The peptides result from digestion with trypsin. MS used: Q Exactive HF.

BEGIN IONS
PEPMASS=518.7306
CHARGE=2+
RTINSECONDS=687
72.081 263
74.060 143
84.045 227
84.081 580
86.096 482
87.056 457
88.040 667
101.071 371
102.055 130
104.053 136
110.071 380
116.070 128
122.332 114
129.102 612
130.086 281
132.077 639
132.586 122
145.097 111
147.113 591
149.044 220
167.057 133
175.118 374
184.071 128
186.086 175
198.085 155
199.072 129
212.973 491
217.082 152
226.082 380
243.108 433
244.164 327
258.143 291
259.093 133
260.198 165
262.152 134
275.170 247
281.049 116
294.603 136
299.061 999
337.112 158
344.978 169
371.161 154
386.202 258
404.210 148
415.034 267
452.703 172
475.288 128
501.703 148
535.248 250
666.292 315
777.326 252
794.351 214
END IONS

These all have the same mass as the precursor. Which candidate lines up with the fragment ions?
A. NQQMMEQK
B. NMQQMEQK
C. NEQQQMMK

Choice A (NQQMMEQK). Matches (b and y ions) = 8 for A, 4 for B and 1 for C.

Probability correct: 0.99
Peaks accounted for:
| m/z | ion |
|---|---|
| 147.113 | y1+ |
| 275.170 | y2+ |
| 404.210 | y3+ |
| 535.248 | y4+ |
| 666.292 | y5+ |
| 794.351 | y6+ |
| 243.108 | b2+ |
| 371.161 | b3+ |
| 129.102 | y1-H2O+ |
| 130.086 | y1-NH3+ |
| 258.143 | y2-NH3+ |
| 386.202 | y3-H2O+ |
| 777.326 | y6-NH3+ |
| 452.703 | y7-H2O++ |
| 226.082 | b2-NH3+ |
| 87.056 | a1+ |
| 84.045 | immonium E-H2O |
| 84.081 | immonium K-NH3 |
| 101.071 | immonium Q |
| 102.055 | immonium E |
| 104.053 | immonium M |